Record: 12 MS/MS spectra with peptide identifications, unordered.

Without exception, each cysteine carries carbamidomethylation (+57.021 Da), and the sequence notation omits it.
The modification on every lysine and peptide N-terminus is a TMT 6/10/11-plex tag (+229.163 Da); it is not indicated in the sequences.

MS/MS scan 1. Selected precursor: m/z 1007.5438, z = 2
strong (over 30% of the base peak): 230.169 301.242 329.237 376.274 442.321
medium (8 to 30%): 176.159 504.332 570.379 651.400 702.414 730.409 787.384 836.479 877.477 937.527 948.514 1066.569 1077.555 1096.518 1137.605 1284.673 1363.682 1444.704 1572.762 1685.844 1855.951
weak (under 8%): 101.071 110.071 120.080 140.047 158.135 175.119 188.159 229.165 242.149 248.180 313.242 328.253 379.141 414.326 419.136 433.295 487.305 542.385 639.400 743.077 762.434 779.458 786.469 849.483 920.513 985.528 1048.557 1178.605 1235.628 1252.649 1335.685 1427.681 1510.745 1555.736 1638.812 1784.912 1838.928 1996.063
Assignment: VIQCFAETGQFQK
Probability correct: 99%
Fragment annotation:
mz,ion
376.274,y1
504.332,y2
651.400,y3
779.458,y4
836.479,y5
937.527,y6
1066.569,y7
1137.605,y8
1284.673,y9
1444.704,y10
1572.762,y11
1685.844,y12
329.237,b1
442.321,b2
570.379,b3
730.409,b4
877.477,b5
948.514,b6
1077.555,b7
1178.605,b8
1235.628,b9
1363.682,b10
1510.745,b11
1638.812,b12
487.305,y2-17
762.434,y4-17
1048.557,y7-18
1427.681,y10-17
1555.736,y11-17
301.242,a1
414.326,a2
542.385,a3
702.414,a4
849.483,a5
920.513,a6
1335.685,a10
242.149,internal-IQ
379.141,internal-CFA
101.071,immonium Q
120.080,immonium F
230.169,whole tag

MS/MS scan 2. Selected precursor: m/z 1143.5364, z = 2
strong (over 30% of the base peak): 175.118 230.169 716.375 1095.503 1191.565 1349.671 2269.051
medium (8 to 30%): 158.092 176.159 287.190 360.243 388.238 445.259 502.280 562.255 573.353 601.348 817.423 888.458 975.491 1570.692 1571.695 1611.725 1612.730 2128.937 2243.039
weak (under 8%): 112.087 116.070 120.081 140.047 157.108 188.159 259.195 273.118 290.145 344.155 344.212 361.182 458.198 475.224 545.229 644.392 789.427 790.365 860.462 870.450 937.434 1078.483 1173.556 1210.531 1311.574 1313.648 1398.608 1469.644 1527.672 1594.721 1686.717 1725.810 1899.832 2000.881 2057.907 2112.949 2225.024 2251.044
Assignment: GTGGVDTASTDGTFDISNADR
Probability correct: 99%
Fragment annotation:
mz,ion
175.118,y1
290.145,y2
361.182,y3
475.224,y4
562.255,y5
790.365,y7
937.434,y8
1095.503,y10
1210.531,y11
1311.574,y12
1398.608,y13
1469.644,y14
1570.692,y15
287.190,b1
388.238,b2
445.259,b3
502.280,b4
601.348,b5
716.375,b6
817.423,b7
888.458,b8
975.491,b9
1191.565,b11
1611.725,b15
157.108,y1-18
158.092,y1-17
273.118,y2-17
344.155,y3-17
458.198,y4-17
545.229,y5-17
1078.483,y10-17
870.450,b8-18
1173.556,b11-18
259.195,a1
360.243,a2
573.353,a5
789.427,a7
860.462,a8
112.087,immonium R-17
120.081,immonium F
230.169,whole tag

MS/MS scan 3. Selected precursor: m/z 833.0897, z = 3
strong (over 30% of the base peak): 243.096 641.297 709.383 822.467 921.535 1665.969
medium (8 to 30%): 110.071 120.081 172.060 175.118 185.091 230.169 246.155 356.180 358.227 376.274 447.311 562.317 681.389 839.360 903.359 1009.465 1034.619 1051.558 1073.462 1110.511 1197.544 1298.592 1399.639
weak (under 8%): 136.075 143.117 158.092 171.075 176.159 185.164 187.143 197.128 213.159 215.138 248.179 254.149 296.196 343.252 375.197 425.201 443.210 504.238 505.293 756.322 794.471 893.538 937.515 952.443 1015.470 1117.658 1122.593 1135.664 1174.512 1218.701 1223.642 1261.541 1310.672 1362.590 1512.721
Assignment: QFGFLVLTTSTGIM[Oxidation]DHEEAR
Probability correct: 99%
Fragment annotation:
mz,ion
175.118,y1
246.155,y2
375.197,y3
504.238,y4
641.297,y5
756.322,y6
903.359,y7
1073.462,y9
1174.512,y10
1261.541,y11
1362.590,y12
358.227,b1
505.293,b2
562.317,b3
709.383,b4
822.467,b5
921.535,b6
1034.619,b7
1135.664,b8
158.092,y1-17
839.360,y7-64
952.443,y8-64
1009.465,y9-64
1110.511,y10-64
1197.544,y11-64
1298.592,y12-64
1399.639,y13-64
1512.721,y14-64
1117.658,b8-18
1218.701,b9-18
681.389,a4
794.471,a5
893.538,a6
185.164,internal-LV-28
187.143,internal-LT-28
197.128,internal-LT-18
213.159,internal-LV
215.138,internal-LT
110.071,immonium H
120.081,immonium F
230.169,whole tag

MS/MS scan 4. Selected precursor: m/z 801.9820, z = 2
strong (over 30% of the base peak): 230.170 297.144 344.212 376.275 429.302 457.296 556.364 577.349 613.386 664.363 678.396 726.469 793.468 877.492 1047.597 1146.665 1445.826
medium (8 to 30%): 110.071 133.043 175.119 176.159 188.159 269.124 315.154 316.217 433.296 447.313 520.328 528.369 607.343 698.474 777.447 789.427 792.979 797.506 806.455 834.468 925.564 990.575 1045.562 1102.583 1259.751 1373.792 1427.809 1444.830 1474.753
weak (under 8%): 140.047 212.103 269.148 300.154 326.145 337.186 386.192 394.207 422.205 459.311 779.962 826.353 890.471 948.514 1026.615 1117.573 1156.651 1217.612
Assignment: NLVGIAQTGSGK
Probability correct: 99%
Fragment annotation:
mz,ion
376.275,y1
433.296,y2
520.328,y3
577.349,y4
678.396,y5
806.455,y6
877.492,y7
990.575,y8
1047.597,y9
1146.665,y10
1259.751,y11
344.212,b1
457.296,b2
556.364,b3
613.386,b4
726.469,b5
797.506,b6
925.564,b7
1026.615,b8
789.427,y6-17
316.217,a1
429.302,a2
528.369,a3
698.474,a5
792.979,p-18(2+)
793.468,p-17(2+)
230.170,whole tag

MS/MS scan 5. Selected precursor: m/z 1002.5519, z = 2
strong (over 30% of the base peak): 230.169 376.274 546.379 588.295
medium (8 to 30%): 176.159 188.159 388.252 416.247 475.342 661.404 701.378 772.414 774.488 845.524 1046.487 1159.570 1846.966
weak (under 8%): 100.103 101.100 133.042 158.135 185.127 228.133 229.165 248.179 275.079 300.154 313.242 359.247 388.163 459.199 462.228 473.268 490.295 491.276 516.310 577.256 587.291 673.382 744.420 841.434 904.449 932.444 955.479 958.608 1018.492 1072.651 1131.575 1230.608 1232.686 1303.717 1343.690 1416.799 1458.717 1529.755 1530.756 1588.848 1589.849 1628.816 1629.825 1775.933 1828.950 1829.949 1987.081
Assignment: WGDLACNIALDAVK
Probability correct: 99%
Fragment annotation:
mz,ion
376.274,y1
475.342,y2
546.379,y3
661.404,y4
774.488,y5
845.524,y6
958.608,y7
1072.651,y8
1232.686,y9
1303.717,y10
1416.799,y11
1588.848,y13
416.247,b1
473.268,b2
588.295,b3
701.378,b4
772.414,b5
932.444,b6
1046.487,b7
1159.570,b8
1230.608,b9
1343.690,b10
1458.717,b11
1529.755,b12
1628.816,b13
359.247,y1-17
388.252,a1
673.382,a4
744.420,a5
904.449,a6
1018.492,a7
1131.575,a8
185.127,internal-LA
228.133,internal-NI
275.079,internal-CN
300.154,internal-DLA
388.163,internal-CNI
459.199,internal-LACN
133.042,immonium C(cam)
230.169,whole tag

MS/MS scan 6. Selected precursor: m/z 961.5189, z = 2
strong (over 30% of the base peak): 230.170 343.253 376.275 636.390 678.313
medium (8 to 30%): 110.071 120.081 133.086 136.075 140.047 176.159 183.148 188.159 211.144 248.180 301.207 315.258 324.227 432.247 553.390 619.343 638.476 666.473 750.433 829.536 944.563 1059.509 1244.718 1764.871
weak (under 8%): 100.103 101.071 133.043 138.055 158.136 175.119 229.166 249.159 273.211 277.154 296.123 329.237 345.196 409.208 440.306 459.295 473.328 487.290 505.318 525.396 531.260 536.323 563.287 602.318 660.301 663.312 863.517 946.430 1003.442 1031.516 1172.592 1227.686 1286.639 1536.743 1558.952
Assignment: AMMDPNGILNPYK
Probability correct: 99%
Fragment annotation:
mz,ion
376.275,y1
636.390,y3
750.433,y4
863.517,y5
1244.718,y9
301.207,b1
432.247,b2
563.287,b3
678.313,b4
946.430,b7
1059.509,b8
1172.592,b9
1286.639,b10
1227.686,y9-17
660.301,b4-18
273.211,a1
1031.516,a8
136.075,immonium Y
230.170,whole tag

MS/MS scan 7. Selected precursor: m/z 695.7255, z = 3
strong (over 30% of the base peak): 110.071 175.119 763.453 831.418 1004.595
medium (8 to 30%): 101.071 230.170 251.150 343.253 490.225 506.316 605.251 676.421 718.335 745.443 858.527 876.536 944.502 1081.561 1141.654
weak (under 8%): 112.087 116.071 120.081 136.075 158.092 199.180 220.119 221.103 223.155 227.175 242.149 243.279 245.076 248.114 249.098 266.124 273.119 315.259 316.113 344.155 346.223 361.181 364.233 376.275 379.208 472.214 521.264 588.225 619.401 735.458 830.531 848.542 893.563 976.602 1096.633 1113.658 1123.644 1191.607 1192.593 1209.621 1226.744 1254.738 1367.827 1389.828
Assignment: IYLGSIQHLILDEADR
Probability correct: 99%
Fragment annotation:
mz,ion
175.119,y1
361.181,y3
490.225,y4
605.251,y5
718.335,y6
831.418,y7
944.502,y8
1081.561,y9
1209.621,y10
343.253,b1
506.316,b2
619.401,b3
676.421,b4
763.453,b5
876.536,b6
1004.595,b7
1141.654,b8
1254.738,b9
1367.827,b10
158.092,y1-17
273.119,y2-17
344.155,y3-17
472.214,y4-18
588.225,y5-17
1191.607,y10-18
1192.593,y10-17
745.443,b5-18
858.527,b6-18
1123.644,b8-18
315.259,a1
735.458,a5
848.542,a6
976.602,a7
1113.658,a8
1226.744,a9
199.180,internal-LI-28
223.155,internal-HL-28
227.175,internal-LI
242.149,internal-IQ
245.076,internal-DE
251.150,internal-HL
266.124,internal-QH
316.113,internal-DEA
364.233,internal-HLI
379.208,internal-IQH
101.071,immonium Q
110.071,immonium H
112.087,immonium R-17
136.075,immonium Y
230.170,whole tag

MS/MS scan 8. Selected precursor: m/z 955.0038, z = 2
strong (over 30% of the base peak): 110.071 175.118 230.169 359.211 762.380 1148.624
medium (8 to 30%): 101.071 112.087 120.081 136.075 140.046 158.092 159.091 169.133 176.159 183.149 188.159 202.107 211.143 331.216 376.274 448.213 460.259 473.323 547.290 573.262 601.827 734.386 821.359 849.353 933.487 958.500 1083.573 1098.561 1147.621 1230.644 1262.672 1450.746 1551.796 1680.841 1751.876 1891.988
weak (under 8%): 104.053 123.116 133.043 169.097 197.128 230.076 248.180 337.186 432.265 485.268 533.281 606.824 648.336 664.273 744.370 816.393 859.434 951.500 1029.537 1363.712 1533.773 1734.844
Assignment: ETSTNPVASIFAWTR
Probability correct: 99%
Fragment annotation:
mz,ion
175.118,y1
533.281,y4
951.500,y8
1147.621,y10
359.211,b1
460.259,b2
547.290,b3
648.336,b4
762.380,b5
859.434,b6
958.500,b7
1029.537,b8
158.092,y1-17
933.487,y8-18
1533.773,y14-17
744.370,b5-18
1098.561,b9-18
331.216,a1
432.265,a2
734.386,a5
112.087,immonium R-17
120.081,immonium F
159.091,immonium W
230.169,whole tag

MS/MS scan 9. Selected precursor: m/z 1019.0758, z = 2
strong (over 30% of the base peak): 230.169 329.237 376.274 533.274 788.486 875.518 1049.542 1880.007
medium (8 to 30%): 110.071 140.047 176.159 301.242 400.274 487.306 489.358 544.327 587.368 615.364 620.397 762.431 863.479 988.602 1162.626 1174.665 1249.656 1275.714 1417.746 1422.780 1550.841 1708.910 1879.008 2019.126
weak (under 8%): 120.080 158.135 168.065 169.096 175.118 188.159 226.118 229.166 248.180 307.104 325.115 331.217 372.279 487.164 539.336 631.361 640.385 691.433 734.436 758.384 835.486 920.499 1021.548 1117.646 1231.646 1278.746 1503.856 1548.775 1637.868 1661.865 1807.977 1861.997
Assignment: VASGAFTGEISPAMIK
Probability correct: 99%
Fragment annotation:
mz,ion
376.274,y1
489.358,y2
620.397,y3
691.433,y4
788.486,y5
875.518,y6
988.602,y7
1117.646,y8
1174.665,y9
1275.714,y10
1422.780,y11
1550.841,y13
1637.868,y14
1708.910,y15
329.237,b1
400.274,b2
487.306,b3
544.327,b4
615.364,b5
762.431,b6
863.479,b7
920.499,b8
1049.542,b9
1162.626,b10
1249.656,b11
1417.746,b13
1548.775,b14
1661.865,b15
1231.646,b11-18
301.242,a1
372.279,a2
587.368,a5
734.436,a6
835.486,a7
1021.548,a9
169.096,internal-PA
120.080,immonium F
230.169,whole tag

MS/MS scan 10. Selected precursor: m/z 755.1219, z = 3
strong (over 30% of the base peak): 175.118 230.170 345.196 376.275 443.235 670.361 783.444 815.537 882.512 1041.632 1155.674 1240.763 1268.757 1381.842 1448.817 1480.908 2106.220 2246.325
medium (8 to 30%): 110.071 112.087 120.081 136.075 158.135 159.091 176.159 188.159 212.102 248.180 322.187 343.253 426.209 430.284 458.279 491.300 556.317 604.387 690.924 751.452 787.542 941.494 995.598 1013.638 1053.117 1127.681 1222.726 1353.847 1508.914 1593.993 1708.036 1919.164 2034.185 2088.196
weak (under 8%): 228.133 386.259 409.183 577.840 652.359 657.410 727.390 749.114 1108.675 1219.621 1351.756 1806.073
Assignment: DIKPENLLVLNLPNGR
Probability correct: 99%
Fragment annotation:
mz,ion
175.118,y1
443.235,y4
556.317,y5
670.361,y6
783.444,y7
882.512,y8
995.598,y9
1108.675,y10
1222.726,y11
1351.756,y12
1448.817,y13
1806.073,y14
1919.164,y15
345.196,b1
458.279,b2
815.537,b3
1041.632,b5
1155.674,b6
1268.757,b7
1381.842,b8
1480.908,b9
1593.993,b10
1708.036,b11
426.209,y4-17
430.284,a2
787.542,a3
1013.638,a5
1127.681,a6
1240.763,a7
1353.847,a8
749.114,p-18(3+)
212.102,internal-PN
228.133,internal-NL
112.087,immonium R-17
230.170,whole tag

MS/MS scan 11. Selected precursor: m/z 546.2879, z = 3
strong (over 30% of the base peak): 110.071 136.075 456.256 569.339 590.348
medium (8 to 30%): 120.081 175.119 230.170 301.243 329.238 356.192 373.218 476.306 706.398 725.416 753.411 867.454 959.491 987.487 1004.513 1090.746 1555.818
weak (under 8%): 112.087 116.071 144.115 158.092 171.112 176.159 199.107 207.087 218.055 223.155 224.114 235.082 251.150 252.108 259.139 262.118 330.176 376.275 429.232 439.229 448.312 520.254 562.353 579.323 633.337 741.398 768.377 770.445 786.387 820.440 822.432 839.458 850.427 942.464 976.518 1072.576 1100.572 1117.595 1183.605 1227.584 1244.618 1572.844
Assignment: VFNYNHLM[Oxidation]PTR
Probability correct: 99%
Fragment annotation:
mz,ion
175.119,y1
373.218,y3
520.254,y4
633.337,y5
329.238,b1
476.306,b2
590.348,b3
753.411,b4
867.454,b5
1004.513,b6
1117.595,b7
158.092,y1-17
259.139,y2-17
356.192,y3-17
456.256,y4-64
569.339,y5-64
706.398,y6-64
820.440,y7-64
1244.618,y10-64
850.427,b5-17
987.487,b6-17
1100.572,b7-17
301.243,a1
448.312,a2
562.353,a3
725.416,a4
839.458,a5
976.518,a6
171.112,internal-PT-28
199.107,internal-PT
223.155,internal-HL-28
224.114,internal-NH-28
251.150,internal-HL
252.108,internal-NH
262.118,internal-FN
110.071,immonium H
112.087,immonium R-17
120.081,immonium F
136.075,immonium Y
230.170,whole tag

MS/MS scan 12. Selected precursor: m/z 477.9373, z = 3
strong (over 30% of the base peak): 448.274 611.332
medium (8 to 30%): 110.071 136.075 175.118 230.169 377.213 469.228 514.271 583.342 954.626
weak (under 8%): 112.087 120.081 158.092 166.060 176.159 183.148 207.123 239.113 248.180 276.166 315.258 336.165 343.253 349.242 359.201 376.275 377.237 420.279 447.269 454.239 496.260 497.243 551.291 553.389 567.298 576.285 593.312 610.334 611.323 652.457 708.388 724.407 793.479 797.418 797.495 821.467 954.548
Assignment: FAYPIPHTTR
Probability correct: 99%
Fragment annotation:
mz,ion
175.118,y1
276.166,y2
377.213,y3
514.271,y4
611.323,y5
724.407,y6
377.237,b1
448.274,b2
611.332,b3
708.388,b4
821.467,b5
158.092,y1-17
359.201,y3-18
496.260,y4-18
497.243,y4-17
593.312,y5-18
349.242,a1
420.279,a2
583.342,a3
793.479,a5
239.113,internal-HT
336.165,internal-PHT
110.071,immonium H
112.087,immonium R-17
120.081,immonium F
136.075,immonium Y
230.169,whole tag

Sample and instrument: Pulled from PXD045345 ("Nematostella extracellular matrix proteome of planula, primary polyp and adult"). Material from Nematostella vectensis was analysed. Enzyme: trypsin. The measurements were made on Q Exactive.